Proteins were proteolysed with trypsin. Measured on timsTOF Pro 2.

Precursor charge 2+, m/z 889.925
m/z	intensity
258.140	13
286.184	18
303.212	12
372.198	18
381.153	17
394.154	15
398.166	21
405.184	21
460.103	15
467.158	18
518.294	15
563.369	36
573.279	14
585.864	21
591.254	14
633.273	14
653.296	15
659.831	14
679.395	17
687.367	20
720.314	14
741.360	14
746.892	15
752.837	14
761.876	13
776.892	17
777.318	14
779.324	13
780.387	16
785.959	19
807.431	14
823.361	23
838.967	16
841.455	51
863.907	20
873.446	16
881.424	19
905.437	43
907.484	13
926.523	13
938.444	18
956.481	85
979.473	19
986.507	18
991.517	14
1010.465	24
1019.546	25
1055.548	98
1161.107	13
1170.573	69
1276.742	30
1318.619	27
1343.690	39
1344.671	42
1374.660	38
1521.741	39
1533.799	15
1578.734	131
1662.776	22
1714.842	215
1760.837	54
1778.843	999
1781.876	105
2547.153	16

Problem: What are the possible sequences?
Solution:
1. SLGM(+15.99)GFDVDYDFLKR | high

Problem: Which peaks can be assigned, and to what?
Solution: b3 258.140 | y2-NH3 286.184 | y2 303.212 | b4 405.184 | M(+15.99)GFD internal 467.158 | y4 563.369 | b6-H2O 591.254 | y12-NH3²⁺ 752.837 | b8 823.361 | y6 841.455 | y7 956.481 | y8 1055.548 | y9 1170.573 | y11 1374.660 | y13 1578.734 | prec 1778.843

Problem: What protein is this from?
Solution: Inter-alpha-trypsin inhibitor heavy chain H2 (ITIH2, P19823), residues 450 to 464.

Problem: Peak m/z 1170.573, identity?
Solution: m/z 1170.573 is identified as y9, representing the last 9 residues (DVDYDFLKR), charge 1+.